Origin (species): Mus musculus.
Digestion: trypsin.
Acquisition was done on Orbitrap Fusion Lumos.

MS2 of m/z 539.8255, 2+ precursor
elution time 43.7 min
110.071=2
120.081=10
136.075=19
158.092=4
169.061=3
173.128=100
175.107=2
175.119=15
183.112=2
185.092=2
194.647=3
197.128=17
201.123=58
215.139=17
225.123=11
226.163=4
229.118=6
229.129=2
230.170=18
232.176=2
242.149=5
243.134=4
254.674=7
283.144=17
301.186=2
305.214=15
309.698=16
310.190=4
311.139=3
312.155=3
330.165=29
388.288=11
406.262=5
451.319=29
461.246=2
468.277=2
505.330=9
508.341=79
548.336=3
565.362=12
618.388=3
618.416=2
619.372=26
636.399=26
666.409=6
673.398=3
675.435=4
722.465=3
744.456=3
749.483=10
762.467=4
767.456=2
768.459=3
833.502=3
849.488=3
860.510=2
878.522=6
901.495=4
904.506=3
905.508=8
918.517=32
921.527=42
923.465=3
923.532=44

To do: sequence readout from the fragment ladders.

A precursor at m/z 539.8255 with charge 2+ means a neutral mass of 1077.636 Da.

y ladder, starting at 19.018 for water plus a proton, read from the C-terminus:
y1 451.319: +432.301 = K(+304.21)
y2 508.341: +57.022 = G
y3 636.399: +128.058 = Q
y4 749.483: +113.084 = L/I
y5 878.522: +129.039 = E
Subtract the last y ion from the whole peptide (MH+): 200.12 = perhaps L/I + S, or T + V (order unknown)

b ions, from the N-terminus, starting at a proton (1.007):
b2 201.123: +200.116 = perhaps L/I + S, or T + V (order unknown)
b3 330.165: +129.042 = E

Partial sequence: {200.116}ELQGK(tmtpro). Leu and Ile weigh the same, so both are written L.

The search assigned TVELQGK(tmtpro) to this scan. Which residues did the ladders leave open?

The gap of 200.116 is TV, calculated 200.116.
Whole peptide: calculated 1077.635 Da, measured 1077.636.

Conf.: high, 99%
Marked peaks: a2 at 173.128, b2-H2O at 183.112, b2 at 201.123, internal EL-CO at 215.139, internal EL-H2O at 225.123, internal VE at 229.118, internal LQ at 242.149, internal EL at 243.134, intact tag at 305.214, b3-H2O at 312.155, b3 at 330.165, y1 at 451.319, y2 at 508.341, y3-H2O at 618.388, y3-NH3 at 619.372, y3 at 636.399, y4 at 749.483, y5-H2O at 860.510, y5 at 878.522